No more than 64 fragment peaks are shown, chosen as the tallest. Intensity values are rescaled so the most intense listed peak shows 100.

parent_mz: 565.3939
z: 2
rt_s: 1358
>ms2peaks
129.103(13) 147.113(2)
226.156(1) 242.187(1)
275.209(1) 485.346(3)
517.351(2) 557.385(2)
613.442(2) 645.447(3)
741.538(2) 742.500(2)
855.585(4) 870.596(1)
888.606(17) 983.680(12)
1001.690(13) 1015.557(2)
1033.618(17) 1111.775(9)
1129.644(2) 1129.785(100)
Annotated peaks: 147.11 y(1)+; 275.21 y(2)+; 485.35 y(4)+; 613.44 y(5)+; 741.54 y(6)+; 888.61 y(7)+; 1001.69 y(8)+; 242.19 b(2)+; 517.35 b(4)+; 645.45 b(5)+; 742.50 b(6)+; 855.59 b(7)+; 983.68 b(8)+; 129.10 y(1)-H2O+; 1129.79 prec+
Likeliest peptide: KIFKKPLKK 0.99
Molecular formula: C56H100N14O10; Precursor mass error: -1.3 ppm; Bond coverage: 8 of 8; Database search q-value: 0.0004; From protein: Stromal interaction molecule 1 (STIM1, Q13586); Neutral mass: 1128.773 Da

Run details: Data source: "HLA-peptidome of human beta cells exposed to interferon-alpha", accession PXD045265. Source organism: Homo sapiens. Sample details: strain: ECN90 beta-cell line; material: pancreatic beta cells; treatment: interferon-alpha; fraction: even HPLC fractions pool. Enzyme: none (no digestion step). Recorded on Q Exactive HF.